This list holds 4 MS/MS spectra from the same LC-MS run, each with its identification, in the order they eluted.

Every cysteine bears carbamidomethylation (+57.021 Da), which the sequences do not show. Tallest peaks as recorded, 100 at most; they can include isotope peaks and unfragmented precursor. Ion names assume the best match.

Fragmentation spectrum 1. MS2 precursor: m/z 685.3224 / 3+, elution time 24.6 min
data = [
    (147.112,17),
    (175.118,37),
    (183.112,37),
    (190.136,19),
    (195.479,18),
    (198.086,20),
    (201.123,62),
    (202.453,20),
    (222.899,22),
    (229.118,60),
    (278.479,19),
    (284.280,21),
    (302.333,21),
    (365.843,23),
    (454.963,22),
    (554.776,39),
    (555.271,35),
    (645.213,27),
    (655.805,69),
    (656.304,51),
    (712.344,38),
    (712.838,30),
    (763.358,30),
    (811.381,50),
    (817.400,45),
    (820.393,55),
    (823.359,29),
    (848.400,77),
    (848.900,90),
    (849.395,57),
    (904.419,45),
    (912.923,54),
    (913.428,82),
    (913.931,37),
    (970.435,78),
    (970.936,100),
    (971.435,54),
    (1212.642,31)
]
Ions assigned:
175.118,y1
554.776,y8++
655.805,y10++
712.344,y11++
848.400,y14++
912.923,y15++
970.435,y16++
229.118,b2
811.381,y13-NH3++
904.419,y15-NH3++
201.123,a2
656.304,y10++ iso1
848.900,y14++ iso1
849.395,y14++ iso2
913.428,y15++ iso1
913.931,y15++ iso2
970.936,y16++ iso1
971.435,y16++ iso2
Sequence: IDEGNTLSDFDEEEKRR with an M+1 precursor 0.90

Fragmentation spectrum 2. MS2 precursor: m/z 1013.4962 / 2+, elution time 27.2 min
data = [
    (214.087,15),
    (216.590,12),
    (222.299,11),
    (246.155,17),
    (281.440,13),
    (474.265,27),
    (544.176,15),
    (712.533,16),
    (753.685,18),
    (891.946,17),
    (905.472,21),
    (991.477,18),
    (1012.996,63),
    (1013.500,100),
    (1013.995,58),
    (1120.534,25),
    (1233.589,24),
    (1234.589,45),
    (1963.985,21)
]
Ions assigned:
246.155,y2
474.265,y4
991.477,y9
1233.589,y11
905.472,b8
1012.996,precursor++
1013.500,precursor++ iso1
1013.995,precursor++ iso2
1234.589,y11 iso1
Sequence: KDDGTFKIETTAEDVEAR with an M+1 precursor 0.90

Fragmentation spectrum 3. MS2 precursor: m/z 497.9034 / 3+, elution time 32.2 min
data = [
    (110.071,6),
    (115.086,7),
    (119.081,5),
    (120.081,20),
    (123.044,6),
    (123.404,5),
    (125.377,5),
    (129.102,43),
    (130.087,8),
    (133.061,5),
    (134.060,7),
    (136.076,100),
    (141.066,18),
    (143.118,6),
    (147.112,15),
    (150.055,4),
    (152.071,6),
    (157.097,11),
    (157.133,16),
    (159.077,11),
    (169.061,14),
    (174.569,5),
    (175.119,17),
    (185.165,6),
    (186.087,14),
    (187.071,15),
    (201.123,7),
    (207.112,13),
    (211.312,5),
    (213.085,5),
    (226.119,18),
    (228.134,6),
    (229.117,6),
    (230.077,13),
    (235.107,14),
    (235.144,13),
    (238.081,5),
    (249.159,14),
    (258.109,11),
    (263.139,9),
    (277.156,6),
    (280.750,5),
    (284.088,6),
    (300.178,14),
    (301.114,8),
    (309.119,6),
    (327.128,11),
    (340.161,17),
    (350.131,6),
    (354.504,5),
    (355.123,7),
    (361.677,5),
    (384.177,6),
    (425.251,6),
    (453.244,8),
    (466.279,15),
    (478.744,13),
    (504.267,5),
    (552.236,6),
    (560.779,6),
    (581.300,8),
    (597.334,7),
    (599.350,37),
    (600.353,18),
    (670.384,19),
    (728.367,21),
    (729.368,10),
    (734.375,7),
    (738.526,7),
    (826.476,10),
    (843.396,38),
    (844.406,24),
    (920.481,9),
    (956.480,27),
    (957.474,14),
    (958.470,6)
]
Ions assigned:
175.119,y1
466.279,y3
581.300,y4
728.367,y5
843.396,y6
956.480,y7
478.744,y7++
186.087,b2
301.114,b3
169.061,b2-NH3
284.088,b3-NH3
355.123,b4-NH3
350.131,int(DAY)
120.081,imm(F)
136.076,imm(Y)
729.368,y5 iso1
844.406,y6 iso1
Sequence: ANDAYLDFDKYR with an M+1 precursor 0.99

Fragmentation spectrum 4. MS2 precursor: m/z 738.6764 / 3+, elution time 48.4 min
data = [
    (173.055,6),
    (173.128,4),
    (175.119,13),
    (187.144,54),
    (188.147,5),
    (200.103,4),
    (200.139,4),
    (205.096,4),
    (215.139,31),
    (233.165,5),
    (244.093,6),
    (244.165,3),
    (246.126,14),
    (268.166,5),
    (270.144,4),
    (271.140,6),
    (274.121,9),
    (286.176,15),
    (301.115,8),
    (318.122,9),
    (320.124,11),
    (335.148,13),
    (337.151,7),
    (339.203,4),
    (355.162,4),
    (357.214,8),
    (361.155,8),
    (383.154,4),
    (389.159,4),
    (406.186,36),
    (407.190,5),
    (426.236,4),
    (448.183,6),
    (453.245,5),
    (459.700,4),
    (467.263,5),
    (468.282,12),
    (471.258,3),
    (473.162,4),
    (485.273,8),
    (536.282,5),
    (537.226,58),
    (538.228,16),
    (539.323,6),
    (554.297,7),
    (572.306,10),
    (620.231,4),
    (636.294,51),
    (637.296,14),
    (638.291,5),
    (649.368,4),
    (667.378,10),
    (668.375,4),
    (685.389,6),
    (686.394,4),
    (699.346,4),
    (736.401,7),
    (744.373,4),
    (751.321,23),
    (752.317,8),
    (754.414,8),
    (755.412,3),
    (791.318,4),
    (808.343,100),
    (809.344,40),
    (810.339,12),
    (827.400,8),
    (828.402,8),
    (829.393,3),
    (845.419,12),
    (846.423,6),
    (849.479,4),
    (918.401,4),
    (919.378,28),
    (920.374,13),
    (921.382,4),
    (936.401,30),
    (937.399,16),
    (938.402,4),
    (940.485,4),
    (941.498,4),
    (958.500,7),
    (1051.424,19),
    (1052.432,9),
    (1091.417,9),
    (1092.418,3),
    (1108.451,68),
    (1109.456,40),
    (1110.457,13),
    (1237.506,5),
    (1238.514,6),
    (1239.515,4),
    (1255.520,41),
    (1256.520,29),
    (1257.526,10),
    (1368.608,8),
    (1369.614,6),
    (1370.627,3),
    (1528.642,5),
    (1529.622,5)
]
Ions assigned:
175.119,y1
335.148,y2
406.186,y3
537.226,y4
636.294,y5
751.321,y6
808.343,y7
936.401,y8
1051.424,y9
1108.451,y10
1255.520,y11
1368.608,y12
1528.642,y13
215.139,b2
286.176,b3
357.214,b4
485.273,b5
572.306,b6
685.389,b7
845.419,b8
958.500,b9
318.122,y2-NH3
389.159,y3-NH3
791.318,y7-NH3
919.378,y8-NH3
459.700,y8-H2O++
1091.417,y10-NH3
1237.506,y11-H2O
268.166,b3-H2O
339.203,b4-H2O
467.263,b5-H2O
554.297,b6-H2O
667.378,b7-H2O
827.400,b8-H2O
940.485,b9-H2O
187.144,a2
173.055,int(GD)
200.103,int(AQ)
205.096,int(FG)
244.093,int(DQ)
246.126,int(LC-CO)
271.140,int(AAQ)
274.121,int(LC)
301.115,int(GDQ)
320.124,int(FGD)
361.155,int(SLC)
448.183,int(FGDQ)
188.147,a2 iso1
407.190,y3 iso1
538.228,y4 iso1
637.296,y5 iso1
668.375,b7-H2O iso1
686.394,b7 iso1
809.344,y7 iso1
828.402,b8-H2O iso1
846.423,b8 iso1
920.374,y8-NH3 iso1
921.382,y8-NH3 iso2
937.399,y8 iso1
938.402,y8 iso2
1052.432,y9 iso1
1092.418,y10-NH3 iso1
1109.456,y10 iso1
1110.457,y10 iso2
1238.514,y11-H2O iso1
1239.515,y11-H2O iso2
1256.520,y11 iso1
1257.526,y11 iso2
1369.614,y12 iso1
1370.627,y12 iso2
Sequence: TLAAQSLCIFGDQGDVMACR with an M+1 precursor 0.99

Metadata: The study covers Anaerostipes caccae and Pseudoramibacter alactolyticus. Experimental condition: material: cells; time: mid-exponential phase. Digested with trypsin. The fragmentation method was HCD, and the measurements were made on Q Exactive.